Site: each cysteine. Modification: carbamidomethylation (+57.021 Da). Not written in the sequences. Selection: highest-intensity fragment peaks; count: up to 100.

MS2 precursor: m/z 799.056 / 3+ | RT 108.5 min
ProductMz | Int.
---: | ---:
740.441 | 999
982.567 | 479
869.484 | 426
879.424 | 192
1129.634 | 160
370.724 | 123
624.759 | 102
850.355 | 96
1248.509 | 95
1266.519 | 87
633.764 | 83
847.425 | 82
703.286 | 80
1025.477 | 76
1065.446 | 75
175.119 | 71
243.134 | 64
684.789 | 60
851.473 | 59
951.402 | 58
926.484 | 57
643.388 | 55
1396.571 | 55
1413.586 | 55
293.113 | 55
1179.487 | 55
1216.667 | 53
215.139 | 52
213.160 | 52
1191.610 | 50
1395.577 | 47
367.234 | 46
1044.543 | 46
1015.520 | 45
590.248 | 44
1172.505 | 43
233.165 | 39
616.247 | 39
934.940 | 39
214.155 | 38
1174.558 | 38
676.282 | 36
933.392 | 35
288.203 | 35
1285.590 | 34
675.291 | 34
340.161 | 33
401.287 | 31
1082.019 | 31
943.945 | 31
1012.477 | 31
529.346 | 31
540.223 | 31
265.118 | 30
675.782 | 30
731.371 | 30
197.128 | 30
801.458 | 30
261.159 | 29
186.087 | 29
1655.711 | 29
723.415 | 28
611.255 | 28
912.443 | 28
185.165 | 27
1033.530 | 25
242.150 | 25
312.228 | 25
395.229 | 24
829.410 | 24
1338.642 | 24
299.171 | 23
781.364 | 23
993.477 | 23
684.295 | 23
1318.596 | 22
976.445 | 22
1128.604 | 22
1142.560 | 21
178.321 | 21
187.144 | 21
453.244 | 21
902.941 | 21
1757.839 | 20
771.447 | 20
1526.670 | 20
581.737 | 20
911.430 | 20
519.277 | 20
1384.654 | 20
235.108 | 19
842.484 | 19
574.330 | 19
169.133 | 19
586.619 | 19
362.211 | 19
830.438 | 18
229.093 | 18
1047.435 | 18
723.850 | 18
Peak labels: 175.119 -> y1+; 214.155 -> int QL-CO; 215.139 -> a2+; 229.093 -> int NN; 233.165 -> int FL-CO; 235.108 -> int SF; 242.150 -> int QL; 243.134 -> b2+; 261.159 -> int FL; 288.203 -> y2+; 340.161 -> int PNQ; 362.211 -> y6-NH3++; 370.724 -> y6++; 401.287 -> y3+; 453.244 -> int PNQL; 529.346 -> y4+; 540.223 -> b4+; 581.737 -> b9-NH3++; 590.248 -> b9++; 624.759 -> b10-H2O++; 633.764 -> b10++; 643.388 -> y5+; 675.291 -> a5+; 703.286 -> b5+; 723.415 -> y6-NH3+; 740.441 -> y6+; 850.355 -> b6+; 851.473 -> y7-H2O+; 869.484 -> y7+; 933.392 -> b7-H2O+; 951.402 -> b7+; 982.567 -> y8+; 1047.435 -> b8-H2O+; 1065.446 -> b8+; 1129.634 -> y9+; 1179.487 -> b9+; 1216.667 -> y10+; 1248.509 -> b10-H2O+; 1266.519 -> b10+; 1395.577 -> b11-H2O+; 1396.571 -> b11-NH3+; 1413.586 -> b11+; 1526.670 -> b12+; 1655.711 -> b13+
Leading candidate: IECHYFTNNSFLEPNQLIR
Conf.: 0.99
Other contenders: none
Mods: only the fixed ones
Elemental formula: C107H159N29O32S
Monoisotopic mass: 2394.1427 Da
Matched intensity: 68%
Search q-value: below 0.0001
Precursor neutral mass: 2394.146 Da

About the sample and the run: Enzyme: trypsin. Fragmented using HCD.